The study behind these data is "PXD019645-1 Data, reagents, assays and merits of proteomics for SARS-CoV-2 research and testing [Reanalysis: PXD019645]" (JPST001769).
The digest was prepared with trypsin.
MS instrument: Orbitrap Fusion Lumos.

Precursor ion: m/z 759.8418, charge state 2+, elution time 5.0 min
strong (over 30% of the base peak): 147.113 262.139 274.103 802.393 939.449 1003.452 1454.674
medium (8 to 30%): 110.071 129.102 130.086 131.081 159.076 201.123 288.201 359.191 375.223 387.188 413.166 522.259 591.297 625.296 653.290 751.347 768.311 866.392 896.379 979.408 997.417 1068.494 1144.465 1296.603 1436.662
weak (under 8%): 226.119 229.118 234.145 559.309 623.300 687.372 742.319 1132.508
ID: SADLEHDQTM[+15.9949]LDK
Posterior probability: 99%
Formula: C61H99N17O26S | Explained intensity: 82% | Bonds covered: 11 of 12 | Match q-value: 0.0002 | Precursor neutral mass: 1517.669 Da | Order taken from the database: S1-A2
Fragment matches:
ion	m/z
y1	147.113
y2	262.139
y3	375.223
y4	522.259
y5	623.300
y7	866.392
y8	1003.452
y9	1132.508
b2	159.076
b3	274.103
b4	387.188
b6	653.290
b7	768.311
b8	896.379
b9	997.417
b10	1144.465
y1-H2O	129.102
y1-NH3	130.086
y5-CH4SO	559.309
y6-CH4SO	687.372
y7-CH4SO	802.393
y8-CH4SO	939.449
y9-CH4SO	1068.494
y11-CH4SO	1296.603
b9-H2O	979.408
a2	131.081
a4	359.191
a6	625.296
int. DL-CO	201.123
int. DL	229.118
immonium H	110.071